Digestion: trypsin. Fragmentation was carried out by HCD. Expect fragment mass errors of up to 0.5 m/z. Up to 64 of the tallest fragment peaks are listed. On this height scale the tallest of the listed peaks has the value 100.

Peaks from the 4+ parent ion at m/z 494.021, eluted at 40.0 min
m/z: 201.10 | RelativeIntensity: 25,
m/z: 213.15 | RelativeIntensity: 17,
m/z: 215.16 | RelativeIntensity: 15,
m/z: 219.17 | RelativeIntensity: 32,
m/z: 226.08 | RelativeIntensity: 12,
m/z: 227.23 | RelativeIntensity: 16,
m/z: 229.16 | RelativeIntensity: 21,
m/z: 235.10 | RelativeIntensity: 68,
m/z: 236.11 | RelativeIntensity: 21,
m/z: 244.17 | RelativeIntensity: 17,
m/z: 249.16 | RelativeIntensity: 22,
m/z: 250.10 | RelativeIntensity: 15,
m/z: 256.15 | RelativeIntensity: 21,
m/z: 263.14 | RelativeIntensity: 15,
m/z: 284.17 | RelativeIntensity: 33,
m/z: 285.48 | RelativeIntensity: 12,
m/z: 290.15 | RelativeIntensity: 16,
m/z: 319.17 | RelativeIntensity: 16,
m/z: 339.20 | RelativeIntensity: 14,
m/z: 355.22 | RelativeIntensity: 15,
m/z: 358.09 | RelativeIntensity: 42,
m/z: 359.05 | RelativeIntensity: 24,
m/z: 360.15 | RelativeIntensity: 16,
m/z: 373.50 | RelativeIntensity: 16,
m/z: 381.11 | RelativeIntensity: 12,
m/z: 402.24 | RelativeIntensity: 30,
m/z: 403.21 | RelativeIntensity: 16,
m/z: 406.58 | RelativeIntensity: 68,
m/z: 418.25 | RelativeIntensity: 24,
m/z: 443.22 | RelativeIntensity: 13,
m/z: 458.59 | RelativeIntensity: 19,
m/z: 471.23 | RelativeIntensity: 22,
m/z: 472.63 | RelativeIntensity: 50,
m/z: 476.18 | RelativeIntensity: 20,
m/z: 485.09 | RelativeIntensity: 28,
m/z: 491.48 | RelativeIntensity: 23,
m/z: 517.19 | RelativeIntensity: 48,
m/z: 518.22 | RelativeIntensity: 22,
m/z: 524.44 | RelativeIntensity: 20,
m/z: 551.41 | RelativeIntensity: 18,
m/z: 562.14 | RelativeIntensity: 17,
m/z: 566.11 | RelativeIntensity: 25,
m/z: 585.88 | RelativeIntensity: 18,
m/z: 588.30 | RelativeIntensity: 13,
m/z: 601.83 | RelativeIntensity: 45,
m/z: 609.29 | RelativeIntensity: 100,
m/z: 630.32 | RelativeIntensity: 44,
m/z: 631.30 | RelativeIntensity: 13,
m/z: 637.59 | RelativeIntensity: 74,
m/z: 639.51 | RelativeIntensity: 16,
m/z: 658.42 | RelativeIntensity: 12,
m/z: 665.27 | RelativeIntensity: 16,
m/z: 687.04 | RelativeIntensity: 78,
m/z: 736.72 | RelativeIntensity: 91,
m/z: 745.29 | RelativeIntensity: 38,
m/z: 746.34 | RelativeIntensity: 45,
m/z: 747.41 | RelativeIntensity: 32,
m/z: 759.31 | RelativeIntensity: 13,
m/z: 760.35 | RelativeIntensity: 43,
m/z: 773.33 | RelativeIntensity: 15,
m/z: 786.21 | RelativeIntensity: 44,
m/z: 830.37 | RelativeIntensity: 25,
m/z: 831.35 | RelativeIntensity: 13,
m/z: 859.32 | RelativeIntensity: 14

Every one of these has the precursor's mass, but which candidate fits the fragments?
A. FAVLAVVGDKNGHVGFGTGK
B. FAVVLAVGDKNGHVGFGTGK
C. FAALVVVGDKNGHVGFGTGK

Final answer: C, FAALVVVGDKNGHVGFGTGK. Number of matched b and y ions: 14 for A, 12 for B and 19 for C.

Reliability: firm
Peak annotations: b2-H2O 201.10, b2 219.17, b3 290.15, y12+++ 406.58, y11++ 551.41, y13++ 637.59, y7 665.27, y14++ 687.04, y15++ 736.72, y16++ 786.21, y9 859.32